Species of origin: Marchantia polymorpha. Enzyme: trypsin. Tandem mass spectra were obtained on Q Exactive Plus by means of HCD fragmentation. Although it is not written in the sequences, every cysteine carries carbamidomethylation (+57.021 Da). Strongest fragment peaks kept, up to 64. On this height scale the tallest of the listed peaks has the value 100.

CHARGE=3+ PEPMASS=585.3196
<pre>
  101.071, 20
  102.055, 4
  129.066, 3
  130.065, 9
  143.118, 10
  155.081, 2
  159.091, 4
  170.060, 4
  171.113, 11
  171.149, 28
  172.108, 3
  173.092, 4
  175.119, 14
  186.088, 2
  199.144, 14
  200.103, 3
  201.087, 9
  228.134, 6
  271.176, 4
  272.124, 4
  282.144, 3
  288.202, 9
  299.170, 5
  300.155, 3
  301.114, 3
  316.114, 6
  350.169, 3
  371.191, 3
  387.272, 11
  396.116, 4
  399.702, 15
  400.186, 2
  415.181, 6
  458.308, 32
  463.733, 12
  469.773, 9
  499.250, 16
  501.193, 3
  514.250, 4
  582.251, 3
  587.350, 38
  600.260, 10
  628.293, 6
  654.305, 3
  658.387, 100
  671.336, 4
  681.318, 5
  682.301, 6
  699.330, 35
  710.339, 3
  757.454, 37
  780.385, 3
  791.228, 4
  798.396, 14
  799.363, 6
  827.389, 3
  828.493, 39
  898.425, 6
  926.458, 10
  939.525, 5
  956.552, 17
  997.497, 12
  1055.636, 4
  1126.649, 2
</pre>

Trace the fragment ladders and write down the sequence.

The precursor appears at m/z 585.3196 with charge 3+; its neutral mass is 1752.937 Da.

With water plus a proton (19.018) as the starting point, the y ladder from the C-terminus reads:
y1 175.119: +156.101 = R
y2 288.202: +113.083 = L/I
y3 387.272: +99.070 = V
y4 458.308: +71.036 = A
y5 587.350: +129.042 = E
y6 658.387: +71.037 = A
y7 757.454: +99.067 = V
y8 828.493: +71.039 = A
y9 956.552: +128.059 = Q
y11 1126.649: +170.097 = possibly A + V, or G + L/I (order not shown)
What remains between the final y ion and the whole peptide (MH+)? 627.30 = residues left unassigned

From a start of one proton (1.007), the b ions read from the N-terminal end:
b2 199.144: +198.137 = maybe V + V
b ion 499.250: +300.106 = possibly H + Y, or N + W (order not shown)
b ion 628.293: +129.043 = E
b ion 699.330: +71.037 = A
b ion 798.396: +99.066 = V
b ion 926.458: +128.062 = Q
b ion 997.497: +71.039 = A

Combined: (198.137 Da)(300.106 Da)EAVQAVAEAVLR. These steps give only the mass of each gap. Read L as L or I.

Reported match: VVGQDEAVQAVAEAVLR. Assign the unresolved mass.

198.137: VV, 198.137 by calculation
300.106: GQD, 300.107 by calculation
Peptide mass: 1752.937 Da (calculated).

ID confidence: 99%
Labelled peaks: 101.071: immonium Q; 102.055: immonium E; 143.118: int(AV-CO); 171.113: int(AV); 171.149: a2; 172.108: int(QA-CO); 173.092: int(EA-CO); 175.119: y1; 186.088: int(GQ); 199.144: b2; 200.103: int(QA); 201.087: int(EA); 228.134: int(VQ); 271.176: y2-NH3; 272.124: int(AEA); 282.144: int(EAV-H2O); 288.202: y2; 299.170: int(AVQ); 300.155: int(EAV); 301.114: int(GQD); 316.114: int(DEA); 371.191: int(AVAE); 387.272: y3; 415.181: int(DEAV); 458.308: y4; 469.773: y9-H2O++; 499.250: b5; 587.350: y5; 628.293: b6; 658.387: y6; 671.336: a7; 681.318: b7-H2O; 682.301: b7-NH3; 699.330: b7; 757.454: y7; 780.385: b8-H2O; 798.396: b8; 828.493: y8; 926.458: b9; 939.525: y9-NH3; 956.552: y9; 997.497: b10; 1126.649: y11